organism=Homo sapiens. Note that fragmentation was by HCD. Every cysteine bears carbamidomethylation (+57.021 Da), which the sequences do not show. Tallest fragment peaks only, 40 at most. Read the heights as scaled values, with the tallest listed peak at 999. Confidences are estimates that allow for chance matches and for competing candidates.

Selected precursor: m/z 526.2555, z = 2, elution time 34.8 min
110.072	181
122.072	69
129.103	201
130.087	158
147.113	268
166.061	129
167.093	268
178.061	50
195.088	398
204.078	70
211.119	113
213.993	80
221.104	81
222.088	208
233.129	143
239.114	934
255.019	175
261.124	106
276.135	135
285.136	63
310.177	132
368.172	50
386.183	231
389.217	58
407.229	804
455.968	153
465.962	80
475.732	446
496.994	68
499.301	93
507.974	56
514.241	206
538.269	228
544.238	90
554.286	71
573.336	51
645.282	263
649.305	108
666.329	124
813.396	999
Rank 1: THFQMPYK
Probability correct: 99%
PTMs: none; Cleavages seen: 7 of 7; Protein: Dihydropyrimidinase-related protein 3 (DPYSL3, Q14195); Residues: 74-81; Neutral mass: 1050.496 Da
Peak identities:
110.072,imm(H)
129.103,y1-H2O
130.087,y1-NH3
147.113,y1
211.119,a2
221.104,b2-H2O
239.114,b2
261.124,y4-NH3++
276.135,int FQ
285.136,int HF
310.177,y2
368.172,b3-H2O
386.183,b3
389.217,y3-H2O
407.229,y3
475.732,y7++
514.241,b4
538.269,y4
544.238,int HFQM
645.282,b5
649.305,y5-NH3
666.329,y5
813.396,y6